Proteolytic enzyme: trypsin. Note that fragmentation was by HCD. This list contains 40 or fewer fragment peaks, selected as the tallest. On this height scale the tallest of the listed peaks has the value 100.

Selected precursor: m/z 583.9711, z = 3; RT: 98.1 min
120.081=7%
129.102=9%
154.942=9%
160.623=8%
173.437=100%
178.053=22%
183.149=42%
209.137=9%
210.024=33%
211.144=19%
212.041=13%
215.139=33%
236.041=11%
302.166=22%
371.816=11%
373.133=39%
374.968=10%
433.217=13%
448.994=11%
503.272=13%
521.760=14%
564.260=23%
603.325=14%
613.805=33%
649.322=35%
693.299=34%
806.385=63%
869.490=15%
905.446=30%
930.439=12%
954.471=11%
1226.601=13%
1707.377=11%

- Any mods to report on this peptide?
  The answer is no.

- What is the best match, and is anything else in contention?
  ELPIAPSHVLEMSGNR
Probability correct: 99%

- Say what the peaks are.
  {"a2": 215.139, "y4": 433.217, "y9++": 521.760, "y5": 564.260, "int PIAPSH": 603.325, "y11++": 613.805, "y12++": 649.322, "y6": 693.299, "y7": 806.385, "y8": 905.446, "y11": 1226.601}

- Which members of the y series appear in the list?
  y4, y5, y6, y7, y8, y9, y11 and y12.

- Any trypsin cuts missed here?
  Zero.

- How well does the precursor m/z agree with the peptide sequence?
  Expected m/z 583.9699; deviation +2.0 ppm.